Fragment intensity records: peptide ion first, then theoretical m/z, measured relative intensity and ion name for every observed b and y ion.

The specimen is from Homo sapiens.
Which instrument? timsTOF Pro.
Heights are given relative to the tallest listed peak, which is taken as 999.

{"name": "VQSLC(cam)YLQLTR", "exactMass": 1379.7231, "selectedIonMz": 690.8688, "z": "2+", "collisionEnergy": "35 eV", "productMz": [315.166, 389.251, 428.250, 517.309, 630.393, 793.457, 953.487, 1066.571, 1153.603, 1281.662], "intensity": [394, 366, 398, 394, 422, 410, 999, 290, 569, 92], "assignment": ["b3+", "y3+", "b4+", "y4+", "y5+", "y6+", "y7+", "y8+", "y9+", "y10+"]}

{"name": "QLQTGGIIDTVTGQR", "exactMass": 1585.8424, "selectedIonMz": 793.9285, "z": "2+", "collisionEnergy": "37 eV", "productMz": [370.208, 461.247, 471.256, 560.315, 585.299, 661.363, 776.390, 889.474, 1059.579, 1116.601, 1217.648], "intensity": [999, 987, 926, 987, 560, 743, 305, 390, 816, 573, 512], "assignment": ["b3+", "y4+", "b4+", "y5+", "b6+", "y6+", "y7+", "y8+", "y10+", "y11+", "y12+"]}

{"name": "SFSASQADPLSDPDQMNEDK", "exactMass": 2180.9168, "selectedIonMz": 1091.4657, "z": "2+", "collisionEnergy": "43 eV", "productMz": [393.177, 505.225, 608.267, 636.266, 679.305, 764.324, 794.332, 976.404, 1004.468, 1091.431, 1091.500, 1178.463, 1206.527, 1388.600, 1503.627], "intensity": [854, 936, 708, 826, 999, 390, 527, 608, 227, 236, 972, 608, 209, 536, 400], "assignment": ["b4+", "y4+", "b6+", "y5+", "b7+", "y6+", "b8+", "y8+", "b10+", "y9+", "b11+", "y10+", "b12+", "y12+", "y13+"]}